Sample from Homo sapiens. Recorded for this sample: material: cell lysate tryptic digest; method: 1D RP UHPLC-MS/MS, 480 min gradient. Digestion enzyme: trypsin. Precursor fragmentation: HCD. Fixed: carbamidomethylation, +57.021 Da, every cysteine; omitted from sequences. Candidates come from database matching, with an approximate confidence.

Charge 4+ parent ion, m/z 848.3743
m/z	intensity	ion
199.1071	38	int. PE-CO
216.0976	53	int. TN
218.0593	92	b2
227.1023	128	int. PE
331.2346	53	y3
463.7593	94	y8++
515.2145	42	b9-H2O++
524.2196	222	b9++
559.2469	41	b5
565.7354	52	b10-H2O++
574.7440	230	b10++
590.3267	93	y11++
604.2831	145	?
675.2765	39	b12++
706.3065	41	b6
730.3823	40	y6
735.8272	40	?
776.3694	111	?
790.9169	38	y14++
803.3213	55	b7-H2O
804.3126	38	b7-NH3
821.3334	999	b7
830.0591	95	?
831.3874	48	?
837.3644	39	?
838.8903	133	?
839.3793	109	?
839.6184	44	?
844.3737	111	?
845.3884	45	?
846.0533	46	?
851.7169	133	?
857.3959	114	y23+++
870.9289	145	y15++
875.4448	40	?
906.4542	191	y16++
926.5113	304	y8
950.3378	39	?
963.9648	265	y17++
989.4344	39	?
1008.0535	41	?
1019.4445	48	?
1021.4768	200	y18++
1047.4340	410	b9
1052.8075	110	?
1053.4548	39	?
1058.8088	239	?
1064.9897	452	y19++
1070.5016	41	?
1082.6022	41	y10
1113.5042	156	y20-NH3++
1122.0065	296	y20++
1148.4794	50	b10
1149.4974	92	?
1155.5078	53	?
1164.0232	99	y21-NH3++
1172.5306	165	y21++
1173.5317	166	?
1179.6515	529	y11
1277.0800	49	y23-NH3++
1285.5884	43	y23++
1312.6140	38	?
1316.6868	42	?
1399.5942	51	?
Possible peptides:
1. GCGQRFDPETNSDDACTYHPGVPVFHDALK (0.99)
Elemental formula: C145H212N42O49S2 | Calculated monoisotopic mass: 3389.4830 Da | Precursor error: -4.4 ppm | Cleavages seen: 17 of 29 | Organism: Homo sapiens